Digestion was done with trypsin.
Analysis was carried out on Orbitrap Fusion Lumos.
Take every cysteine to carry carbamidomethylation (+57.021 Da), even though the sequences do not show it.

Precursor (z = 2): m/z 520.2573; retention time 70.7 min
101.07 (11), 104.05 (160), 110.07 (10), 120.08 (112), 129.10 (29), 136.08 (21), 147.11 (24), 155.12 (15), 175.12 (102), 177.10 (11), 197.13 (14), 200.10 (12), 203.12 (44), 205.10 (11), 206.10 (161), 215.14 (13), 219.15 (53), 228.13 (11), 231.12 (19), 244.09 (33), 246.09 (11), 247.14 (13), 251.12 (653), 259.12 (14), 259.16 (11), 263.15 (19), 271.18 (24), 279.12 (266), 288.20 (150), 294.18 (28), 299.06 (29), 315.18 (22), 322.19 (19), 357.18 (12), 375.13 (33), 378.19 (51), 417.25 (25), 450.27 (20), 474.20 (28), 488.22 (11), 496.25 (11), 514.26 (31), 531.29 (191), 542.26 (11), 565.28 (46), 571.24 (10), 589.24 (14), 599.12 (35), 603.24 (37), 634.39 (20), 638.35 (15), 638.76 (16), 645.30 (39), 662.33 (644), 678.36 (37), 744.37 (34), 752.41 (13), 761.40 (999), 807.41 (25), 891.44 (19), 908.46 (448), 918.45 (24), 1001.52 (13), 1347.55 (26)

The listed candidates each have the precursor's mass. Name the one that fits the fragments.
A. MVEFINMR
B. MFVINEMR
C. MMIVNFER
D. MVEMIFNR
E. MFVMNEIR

Choose E, MFVMNEIR.

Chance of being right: 99%
Identified fragments: immonium M = 104.05; immonium F = 120.08; y1 = 175.12; internal VM-CO = 203.12; internal FV-CO = 219.15; internal VM = 231.12; internal NE = 244.09; internal MN = 246.09; internal FV = 247.14; a2 = 251.12; y2-NH3 = 271.18; b2 = 279.12; y2 = 288.20; internal NEI = 357.18; internal MNE = 375.13; b3 = 378.19; y3 = 417.25; internal VMNE = 474.20; internal MNEI = 488.22; y4-NH3 = 514.26; y4 = 531.29; y5-NH3 = 645.30; y5 = 662.33; y6-NH3 = 744.37; y6 = 761.40; y7-NH3 = 891.44; y7 = 908.46